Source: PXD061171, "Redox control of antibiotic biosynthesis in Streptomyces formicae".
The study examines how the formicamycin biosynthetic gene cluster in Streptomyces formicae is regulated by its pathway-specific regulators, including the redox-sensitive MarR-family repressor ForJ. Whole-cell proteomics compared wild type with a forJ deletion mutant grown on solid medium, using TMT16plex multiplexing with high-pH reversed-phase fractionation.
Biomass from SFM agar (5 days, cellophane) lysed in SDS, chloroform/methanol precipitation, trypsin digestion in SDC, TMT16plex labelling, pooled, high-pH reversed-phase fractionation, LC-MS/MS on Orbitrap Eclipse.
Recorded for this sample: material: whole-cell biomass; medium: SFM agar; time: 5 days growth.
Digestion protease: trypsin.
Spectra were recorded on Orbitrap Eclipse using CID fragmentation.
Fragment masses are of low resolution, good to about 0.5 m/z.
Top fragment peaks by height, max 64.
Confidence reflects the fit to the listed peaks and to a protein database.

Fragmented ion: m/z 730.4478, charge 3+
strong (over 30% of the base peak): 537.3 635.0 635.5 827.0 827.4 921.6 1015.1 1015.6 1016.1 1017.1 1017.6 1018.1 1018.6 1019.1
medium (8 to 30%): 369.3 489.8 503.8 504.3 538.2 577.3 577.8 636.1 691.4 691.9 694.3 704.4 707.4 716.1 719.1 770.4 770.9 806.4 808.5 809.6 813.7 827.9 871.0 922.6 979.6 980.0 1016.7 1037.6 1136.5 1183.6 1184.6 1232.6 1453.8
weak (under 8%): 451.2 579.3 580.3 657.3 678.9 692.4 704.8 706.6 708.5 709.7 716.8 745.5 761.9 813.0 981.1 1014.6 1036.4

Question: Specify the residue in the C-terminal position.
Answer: The residue is arginine (R).

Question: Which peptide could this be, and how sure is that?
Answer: (tmtpro)-K(tmtpro)LGVFDLTGLPPAPR (firm, 99%)

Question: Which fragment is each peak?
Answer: b1++ = 369.3, b4++ = 503.8, y5+ = 537.3, y5+ isotope = 538.2, b5++ = 577.3, b6++ = 635.0, b7++ = 691.4, y7+ = 707.4, y7+ isotope = 708.5, a1+ = 709.7, b9++ = 770.9, y8+ = 808.5, b10++ = 827.4, y9+ = 921.6, y9+ isotope = 922.6, y10+ = 1036.4, y11+ = 1183.6

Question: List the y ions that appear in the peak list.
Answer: y5, y7, y8, y9, y10 and y11.

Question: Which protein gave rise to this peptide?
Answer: Chaperone protein DnaK (dnaK, A0A291QK95), residues 429 to 443.

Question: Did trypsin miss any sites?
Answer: 1, on the C-terminal side of K1.